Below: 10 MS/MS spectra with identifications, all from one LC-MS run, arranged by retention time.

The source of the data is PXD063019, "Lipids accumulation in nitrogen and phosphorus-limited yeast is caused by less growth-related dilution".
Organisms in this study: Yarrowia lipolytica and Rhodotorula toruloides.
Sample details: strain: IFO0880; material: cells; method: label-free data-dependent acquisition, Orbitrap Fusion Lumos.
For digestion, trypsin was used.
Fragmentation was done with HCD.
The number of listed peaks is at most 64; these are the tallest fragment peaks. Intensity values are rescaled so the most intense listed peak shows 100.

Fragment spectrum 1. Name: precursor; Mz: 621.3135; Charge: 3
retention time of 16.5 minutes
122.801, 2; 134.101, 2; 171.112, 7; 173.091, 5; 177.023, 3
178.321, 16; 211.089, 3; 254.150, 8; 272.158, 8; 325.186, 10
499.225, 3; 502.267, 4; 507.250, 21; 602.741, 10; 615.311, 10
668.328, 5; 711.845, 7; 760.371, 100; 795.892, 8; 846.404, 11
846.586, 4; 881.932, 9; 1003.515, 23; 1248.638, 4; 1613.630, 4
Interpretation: VATAPSSSSAPSSASSSPRK
Assignment confidence: fairly confident
Also possible: none close
Modified residues: none
Intensity explained: 76%
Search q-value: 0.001
Organism: Rhodotorula toruloides
Ions assigned:
1003.515: y10
502.267: y10^2+
1248.638: y13
668.328: y14^2+
711.845: y15^2+
760.371: y16^2+
795.892: y17^2+
846.404: y18^2+
881.932: y19^2+
171.112: b2
272.158: b3
254.150: b3-H2O
325.186: b4-H2O
615.311: p-H2O^3+
173.091: int(AT)

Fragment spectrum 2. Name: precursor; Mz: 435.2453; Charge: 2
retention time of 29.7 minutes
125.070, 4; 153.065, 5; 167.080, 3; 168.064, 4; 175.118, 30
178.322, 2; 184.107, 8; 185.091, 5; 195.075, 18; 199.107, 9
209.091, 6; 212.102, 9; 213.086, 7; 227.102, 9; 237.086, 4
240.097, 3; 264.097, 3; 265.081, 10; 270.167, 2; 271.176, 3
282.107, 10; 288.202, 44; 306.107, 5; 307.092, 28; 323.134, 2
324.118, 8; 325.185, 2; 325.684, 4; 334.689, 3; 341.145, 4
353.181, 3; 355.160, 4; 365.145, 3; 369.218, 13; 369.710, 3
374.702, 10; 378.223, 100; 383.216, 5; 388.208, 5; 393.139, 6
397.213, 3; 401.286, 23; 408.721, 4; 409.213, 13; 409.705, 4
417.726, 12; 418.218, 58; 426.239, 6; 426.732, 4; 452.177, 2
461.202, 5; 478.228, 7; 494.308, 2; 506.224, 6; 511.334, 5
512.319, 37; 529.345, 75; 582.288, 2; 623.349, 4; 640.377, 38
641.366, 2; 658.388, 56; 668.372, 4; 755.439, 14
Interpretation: NPEQIIR
Assignment confidence: confident
Also possible: none close
Modified residues: none
Intensity explained: 67%
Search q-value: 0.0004
Ions assigned:
175.118: y1
288.202: y2
401.286: y3
529.345: y4
658.388: y5
755.439: y6
378.223: y6^2+
212.102: b2
341.145: b3
582.288: b5
271.176: y2-NH3
511.334: y4-H2O
512.319: y4-NH3
640.377: y5-H2O
641.366: y5-NH3
369.218: y6-H2O^2+
369.710: y6-NH3^2+
195.075: b2-NH3
323.134: b3-H2O
324.118: b3-NH3
452.177: b4-NH3
184.107: a2
426.239: p-H2O^2+
426.732: p-NH3^2+
199.107: int(PE-CO)
209.091: int(PE-H2O)
227.102: int(PE)
355.160: int(PEQ)

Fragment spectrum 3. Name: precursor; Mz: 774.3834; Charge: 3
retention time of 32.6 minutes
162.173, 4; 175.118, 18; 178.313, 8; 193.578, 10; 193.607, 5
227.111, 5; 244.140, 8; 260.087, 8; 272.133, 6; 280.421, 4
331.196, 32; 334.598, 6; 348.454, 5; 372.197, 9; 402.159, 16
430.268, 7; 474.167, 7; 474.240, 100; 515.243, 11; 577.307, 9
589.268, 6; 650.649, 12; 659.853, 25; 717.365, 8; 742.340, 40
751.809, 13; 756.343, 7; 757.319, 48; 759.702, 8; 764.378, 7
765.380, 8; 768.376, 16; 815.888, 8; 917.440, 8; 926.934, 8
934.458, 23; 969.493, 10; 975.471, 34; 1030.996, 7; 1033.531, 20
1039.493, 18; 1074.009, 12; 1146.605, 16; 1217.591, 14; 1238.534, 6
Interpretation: SRQPPSSTQPSSSFRPGSFQR
Assignment confidence: fairly confident
Also possible: none close
Modified residues: none
Intensity explained: 25%
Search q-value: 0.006
Ions assigned:
175.118: y1
926.934: y17^2+
975.471: y18^2+
650.649: y18^3+
1039.493: y19^2+
244.140: b2
372.197: b3
969.493: b9
815.888: b15^2+
1074.009: b20^2+
1030.996: y19-NH3^2+
227.111: b2-NH3
768.376: p-H2O^3+

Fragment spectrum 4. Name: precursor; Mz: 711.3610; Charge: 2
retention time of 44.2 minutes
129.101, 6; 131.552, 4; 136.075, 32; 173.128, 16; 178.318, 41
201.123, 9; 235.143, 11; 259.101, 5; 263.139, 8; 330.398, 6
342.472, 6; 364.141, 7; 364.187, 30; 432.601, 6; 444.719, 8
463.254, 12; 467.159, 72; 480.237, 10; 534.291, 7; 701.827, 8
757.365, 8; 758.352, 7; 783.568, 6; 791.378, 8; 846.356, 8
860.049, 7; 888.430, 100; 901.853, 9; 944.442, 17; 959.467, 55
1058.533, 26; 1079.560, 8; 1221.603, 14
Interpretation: SLYVAPGTEEEVK
Assignment confidence: fairly confident
Also possible: none close
Modified residues: none
Intensity explained: 61%
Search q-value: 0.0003
Ions assigned:
791.378: y7
888.430: y8
444.719: y8^2+
959.467: y9
480.237: y9^2+
1058.533: y10
1221.603: y11
201.123: b2
364.187: b3
463.254: b4
534.291: b5
129.101: y1-H2O
173.128: a2
235.143: int(YV-CO)
263.139: int(YV)
136.075: imm Y

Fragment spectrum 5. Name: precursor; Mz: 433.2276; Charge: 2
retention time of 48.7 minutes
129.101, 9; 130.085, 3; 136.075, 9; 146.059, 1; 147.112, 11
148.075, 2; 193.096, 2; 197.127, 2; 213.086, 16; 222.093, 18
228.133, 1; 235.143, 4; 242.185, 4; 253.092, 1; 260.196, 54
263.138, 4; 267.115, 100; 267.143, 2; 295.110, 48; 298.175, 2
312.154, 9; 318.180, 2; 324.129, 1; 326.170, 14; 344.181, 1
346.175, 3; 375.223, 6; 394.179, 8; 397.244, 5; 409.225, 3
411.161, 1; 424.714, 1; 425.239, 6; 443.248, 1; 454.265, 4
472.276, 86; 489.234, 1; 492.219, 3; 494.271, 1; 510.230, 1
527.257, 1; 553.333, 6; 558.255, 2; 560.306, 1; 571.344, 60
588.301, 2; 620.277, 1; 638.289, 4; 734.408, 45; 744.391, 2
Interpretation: MYVPDIK
Assignment confidence: confident
Also possible: none close
Modified residues: none
Intensity explained: 89%
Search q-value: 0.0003
Ions assigned:
147.112: y1
260.196: y2
375.223: y3
472.276: y4
571.344: y5
734.408: y6
295.110: b2
394.179: b3
129.101: y1-H2O
130.085: y1-NH3
242.185: y2-H2O
454.265: y4-H2O
553.333: y5-H2O
267.115: a2
424.714: p-NH3^2+
197.127: int(VP)
213.086: int(PD)
235.143: int(YV-CO)
263.138: int(YV)
312.154: int(VPD)
326.170: int(PDI)
425.239: int(VPDI)
136.075: imm Y

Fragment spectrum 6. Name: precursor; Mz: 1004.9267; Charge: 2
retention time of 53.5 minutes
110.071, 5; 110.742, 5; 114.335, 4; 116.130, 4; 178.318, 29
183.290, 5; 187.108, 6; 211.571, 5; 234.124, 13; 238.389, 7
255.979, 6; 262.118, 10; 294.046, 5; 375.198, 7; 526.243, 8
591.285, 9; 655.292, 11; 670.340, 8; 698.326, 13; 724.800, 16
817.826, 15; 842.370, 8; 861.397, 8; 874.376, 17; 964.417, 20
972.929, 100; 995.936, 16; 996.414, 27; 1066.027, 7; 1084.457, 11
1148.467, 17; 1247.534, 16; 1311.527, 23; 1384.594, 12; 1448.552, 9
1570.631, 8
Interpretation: NFLGEHYNYTDEGM[+15.9949]FR
Assignment confidence: fairly confident
Also possible: none close
Modified residues: oxidation on M14
Intensity explained: 72%
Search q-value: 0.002
Organism: Rhodotorula toruloides
Ions assigned:
526.243: y4
655.292: y5
1148.467: y9
1311.527: y10
724.800: y11^2+
817.826: y13^2+
874.376: y14^2+
262.118: b2
375.198: b3
698.326: b6
861.397: b7
591.285: y5-CH4SO
1247.534: y10-CH4SO
1384.594: y11-CH4SO
842.370: y14-CH4SO^2+
234.124: a2
972.929: p-CH4SO^2+
995.936: p-H2O^2+
996.414: p-NH3^2+
110.071: imm H

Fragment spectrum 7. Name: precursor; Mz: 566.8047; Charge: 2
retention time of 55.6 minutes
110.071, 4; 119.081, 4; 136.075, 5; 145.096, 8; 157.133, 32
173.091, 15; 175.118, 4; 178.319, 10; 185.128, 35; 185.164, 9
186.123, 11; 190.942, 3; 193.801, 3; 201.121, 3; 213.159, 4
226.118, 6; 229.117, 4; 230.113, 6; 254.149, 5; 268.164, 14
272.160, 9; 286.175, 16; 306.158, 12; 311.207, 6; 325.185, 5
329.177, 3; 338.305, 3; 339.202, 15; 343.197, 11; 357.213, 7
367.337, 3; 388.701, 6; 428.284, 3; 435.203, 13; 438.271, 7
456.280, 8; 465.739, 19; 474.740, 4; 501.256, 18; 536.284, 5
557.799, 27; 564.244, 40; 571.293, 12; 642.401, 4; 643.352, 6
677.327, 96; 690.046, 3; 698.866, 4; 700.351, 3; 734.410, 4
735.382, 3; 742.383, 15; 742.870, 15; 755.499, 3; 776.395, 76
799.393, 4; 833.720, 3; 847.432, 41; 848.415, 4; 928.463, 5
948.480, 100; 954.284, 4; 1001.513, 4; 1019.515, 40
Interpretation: IATAVLEEMR
Assignment confidence: confident
Also possible: none close
Modified residues: none
Intensity explained: 80%
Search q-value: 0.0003
Organism: Rhodotorula toruloides
Ions assigned:
175.118: y1
306.158: y2
435.203: y3
564.244: y4
677.327: y5
776.395: y6
388.701: y6^2+
847.432: y7
948.480: y8
474.740: y8^2+
1019.515: y9
185.128: b2
286.175: b3
357.213: b4
456.280: b5
465.739: y8-H2O^2+
1001.513: y9-H2O
501.256: y9-H2O^2+
268.164: b3-H2O
339.202: b4-H2O
438.271: b5-H2O
157.133: a2
428.284: a5
557.799: p-H2O^2+
145.096: int(AT-CO)
173.091: int(AT)
185.164: int(VL-CO)
213.159: int(VL)
254.149: int(TAV-H2O)
272.160: int(TAV)
343.197: int(ATAV)

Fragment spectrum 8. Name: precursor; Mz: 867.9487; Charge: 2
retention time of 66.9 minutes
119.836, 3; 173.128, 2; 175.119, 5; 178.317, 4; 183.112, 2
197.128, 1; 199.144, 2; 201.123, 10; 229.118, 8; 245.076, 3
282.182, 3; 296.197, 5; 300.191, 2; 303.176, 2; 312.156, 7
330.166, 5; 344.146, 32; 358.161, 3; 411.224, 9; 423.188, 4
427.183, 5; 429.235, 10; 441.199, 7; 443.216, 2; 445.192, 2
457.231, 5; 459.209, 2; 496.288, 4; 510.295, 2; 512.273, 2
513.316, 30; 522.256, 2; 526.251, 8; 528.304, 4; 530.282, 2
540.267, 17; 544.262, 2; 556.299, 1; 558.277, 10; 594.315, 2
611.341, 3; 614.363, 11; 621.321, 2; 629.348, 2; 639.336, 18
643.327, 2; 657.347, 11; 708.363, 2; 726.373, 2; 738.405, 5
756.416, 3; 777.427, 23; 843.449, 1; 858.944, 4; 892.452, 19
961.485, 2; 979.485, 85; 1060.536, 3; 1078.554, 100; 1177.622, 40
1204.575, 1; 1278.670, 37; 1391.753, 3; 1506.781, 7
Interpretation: VEDLTVVSDYTPLQR
Assignment confidence: confident
Also possible: none close
Modified residues: none
Intensity explained: 87%
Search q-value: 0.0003
Ions assigned:
175.119: y1
303.176: y2
513.316: y4
614.363: y5
777.427: y6
892.452: y7
979.485: y8
1078.554: y9
1177.622: y10
1278.670: y11
1391.753: y12
1506.781: y13
229.118: b2
344.146: b3
457.231: b4
558.277: b5
657.347: b6
756.416: b7
843.449: b8
496.288: y4-NH3
1060.536: y9-H2O
540.267: b5-H2O
639.336: b6-H2O
738.405: b7-H2O
1204.575: b11-H2O
201.123: a2
429.235: a4
530.282: a5
629.348: a6
858.944: p-H2O^2+
199.144: int(VV)
245.076: int(ED)
282.182: int(TVV-H2O)
300.191: int(TVV)
312.156: int(DLT-H2O)
330.166: int(DLT)
358.161: int(EDL)
459.209: int(EDLT)

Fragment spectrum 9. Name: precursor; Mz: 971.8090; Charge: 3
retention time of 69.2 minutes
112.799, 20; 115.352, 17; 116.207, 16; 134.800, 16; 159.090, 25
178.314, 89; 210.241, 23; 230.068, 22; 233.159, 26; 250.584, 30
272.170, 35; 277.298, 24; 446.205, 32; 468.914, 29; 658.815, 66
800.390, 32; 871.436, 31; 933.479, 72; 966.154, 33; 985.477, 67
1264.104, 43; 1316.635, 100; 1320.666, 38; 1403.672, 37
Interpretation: WSITDLTVHTPSTASPAYNAQQGSQPR
Assignment confidence: fairly confident
Also possible: none close
Modified residues: none
Intensity explained: 55%
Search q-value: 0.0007
Organism: Rhodotorula toruloides
Ions assigned:
272.170: y2
800.390: y7
871.436: y8
985.477: y9
1316.635: y12
658.815: y12^2+
1403.672: y13
1264.104: y24^2+
1320.666: y25^2+
446.205: int(PAYN)
159.090: imm W

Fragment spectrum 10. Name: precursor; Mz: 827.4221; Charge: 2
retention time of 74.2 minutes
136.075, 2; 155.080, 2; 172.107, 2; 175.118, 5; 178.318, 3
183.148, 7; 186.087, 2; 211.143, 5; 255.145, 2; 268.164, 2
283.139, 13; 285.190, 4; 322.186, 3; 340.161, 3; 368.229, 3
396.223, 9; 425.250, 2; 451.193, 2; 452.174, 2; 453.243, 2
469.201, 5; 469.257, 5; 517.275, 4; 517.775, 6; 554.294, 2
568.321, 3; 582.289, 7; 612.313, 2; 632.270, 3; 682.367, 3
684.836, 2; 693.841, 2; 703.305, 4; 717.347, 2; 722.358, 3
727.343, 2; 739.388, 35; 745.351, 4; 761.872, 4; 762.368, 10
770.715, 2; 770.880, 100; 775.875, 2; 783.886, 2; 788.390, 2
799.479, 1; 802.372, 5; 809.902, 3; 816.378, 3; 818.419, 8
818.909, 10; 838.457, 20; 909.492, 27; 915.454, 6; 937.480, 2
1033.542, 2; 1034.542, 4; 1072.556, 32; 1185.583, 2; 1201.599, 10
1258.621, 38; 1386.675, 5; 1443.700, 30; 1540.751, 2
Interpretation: LPGQGEYAVGNVFFR
Assignment confidence: confident
Also possible: none close
Modified residues: none
Intensity explained: 89%
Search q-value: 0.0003
Ions assigned:
175.118: y1
322.186: y2
469.257: y3
568.321: y4
682.367: y5
739.388: y6
838.457: y7
909.492: y8
1072.556: y9
1201.599: y10
1258.621: y11
1386.675: y12
693.841: y12^2+
1443.700: y13
722.358: y13^2+
1540.751: y14
770.880: y14^2+
211.143: b2
268.164: b3
396.223: b4
453.243: b5
582.289: b6
745.351: b7
816.378: b8
915.454: b9
1185.583: b12
684.836: y12-H2O^2+
761.872: y14-H2O^2+
762.368: y14-NH3^2+
727.343: b7-H2O
183.148: a2
368.229: a4
425.250: a5
554.294: a6
788.390: a8
818.419: p-H2O^2+
818.909: p-NH3^2+
155.080: int(PG)
186.087: int(GQ)
283.139: int(PGQ)
340.161: int(PGQG)
469.201: int(PGQGE)
632.270: int(PGQGEY)
136.075: imm Y